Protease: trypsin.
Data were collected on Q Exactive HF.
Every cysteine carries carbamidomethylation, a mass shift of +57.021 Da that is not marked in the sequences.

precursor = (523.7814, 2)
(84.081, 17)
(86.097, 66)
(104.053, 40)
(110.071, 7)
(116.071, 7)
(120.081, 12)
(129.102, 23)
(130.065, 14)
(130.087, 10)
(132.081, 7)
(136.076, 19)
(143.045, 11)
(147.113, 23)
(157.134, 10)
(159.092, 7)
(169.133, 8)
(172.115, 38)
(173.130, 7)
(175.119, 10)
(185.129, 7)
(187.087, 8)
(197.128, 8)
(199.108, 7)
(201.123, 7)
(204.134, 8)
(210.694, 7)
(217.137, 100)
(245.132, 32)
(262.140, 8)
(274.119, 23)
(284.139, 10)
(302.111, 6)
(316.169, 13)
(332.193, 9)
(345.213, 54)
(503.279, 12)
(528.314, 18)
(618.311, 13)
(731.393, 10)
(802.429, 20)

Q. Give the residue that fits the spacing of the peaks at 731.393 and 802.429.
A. Observed 71.036, residue mass 71.037, matched to alanine (A).

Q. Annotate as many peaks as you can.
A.
ion	m/z
y1	147.113
y3	345.213
y5	503.279
y6	618.311
y7	731.393
y8	802.429
b2	245.132
b3	316.169
y1-18	129.102
y1-17	130.087
a2	217.137
internal-LA-28	157.134
internal-LA	185.129
internal-TP	199.108
immonium K-17	84.081
immonium L/I	86.097
immonium M	104.053

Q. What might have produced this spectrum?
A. MLALDGTPTK (secure)

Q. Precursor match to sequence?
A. The computed m/z is 523.7812; the error is therefore +0.4 ppm.

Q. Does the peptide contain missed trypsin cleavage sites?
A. No missed cleavages.